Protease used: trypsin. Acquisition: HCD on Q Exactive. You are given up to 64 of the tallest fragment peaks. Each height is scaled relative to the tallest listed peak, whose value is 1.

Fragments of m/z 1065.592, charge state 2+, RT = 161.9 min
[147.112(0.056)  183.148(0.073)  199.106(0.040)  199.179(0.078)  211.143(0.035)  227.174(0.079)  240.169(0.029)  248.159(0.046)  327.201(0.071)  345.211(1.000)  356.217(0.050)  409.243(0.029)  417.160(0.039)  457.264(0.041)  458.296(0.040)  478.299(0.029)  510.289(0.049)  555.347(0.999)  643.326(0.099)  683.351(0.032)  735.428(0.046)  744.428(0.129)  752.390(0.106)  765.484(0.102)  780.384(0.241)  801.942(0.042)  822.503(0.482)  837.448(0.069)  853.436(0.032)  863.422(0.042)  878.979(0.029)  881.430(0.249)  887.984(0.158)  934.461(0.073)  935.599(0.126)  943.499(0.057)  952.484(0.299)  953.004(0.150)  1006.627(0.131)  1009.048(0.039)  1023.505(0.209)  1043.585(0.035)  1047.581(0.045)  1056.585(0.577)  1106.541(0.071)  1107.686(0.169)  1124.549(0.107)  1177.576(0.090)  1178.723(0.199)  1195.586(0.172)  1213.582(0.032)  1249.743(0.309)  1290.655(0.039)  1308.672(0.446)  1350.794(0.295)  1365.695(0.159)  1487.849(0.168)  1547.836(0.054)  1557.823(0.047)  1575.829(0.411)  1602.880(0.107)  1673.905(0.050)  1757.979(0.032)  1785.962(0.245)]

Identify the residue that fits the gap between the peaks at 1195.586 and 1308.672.
Here the gap is 113.086, a match for leucine or isoleucine (L/I) with its residue mass of 113.084.

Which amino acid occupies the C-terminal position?
It is lysine (K).

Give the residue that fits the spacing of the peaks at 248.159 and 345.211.
For a gap of 97.052, the match is proline (P), with residue mass 97.053.

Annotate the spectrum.
147.112 y1 +K | 248.159 y2 +T | 345.211 y3 +P | 458.296 y4 +L | 555.347 y5 +P | 765.484 y7 +PI | 822.503 y8 +G | 1006.627 y10 +AI | 1249.743 y13 +AAT | 1350.794 y14 +T | 1487.849 y15 +H | 744.428 y15²⁺ | 1602.880 y16 +D | 801.942 y16²⁺ | 1673.905 y17 +A | 887.984 y18²⁺ +T | 1009.048 y20²⁺ +IE | 227.174 b2 +II | 356.217 b3 +E | 457.264 b4 +T | 643.326 b6 +AD | 780.384 b7 +H | 881.430 b8 +T | 1023.505 b10 +AA | 1124.549 b11 +T | 1195.586 b12 +A | 1308.672 b13 +I | 1365.695 b14 +G | 683.351 b14²⁺ | 1575.829 b16 +PI | 1785.962 b18 +PL | 327.201 y3-H2O | 735.428 y15-H2O²⁺ | 878.979 y18-H2O²⁺ | 943.499 y19-H2O²⁺ | 510.289 b5-H2O | 863.422 b8-H2O | 934.461 b9-H2O | 1106.541 b11-H2O | 1177.576 b12-H2O | 1290.655 b13-H2O | 1557.823 b16-H2O | 199.179 a2 | 752.390 a7 | 853.436 a8 | 1547.836 a16 | 1757.979 a18 | 1056.585 p-H2O²⁺ | 183.148 internal PI-CO | 199.106 internal PT | 211.143 internal PI | 409.243 internal PLPT | 417.160 internal ETAD

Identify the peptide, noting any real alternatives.
IIETADHTAATAIGPIPLPTK (confident, 99%)

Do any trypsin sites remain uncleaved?
Zero missed sites.

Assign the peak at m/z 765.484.
For m/z 765.484, the assignment is y7: the last 7 residues (PIPLPTK), charge 1+.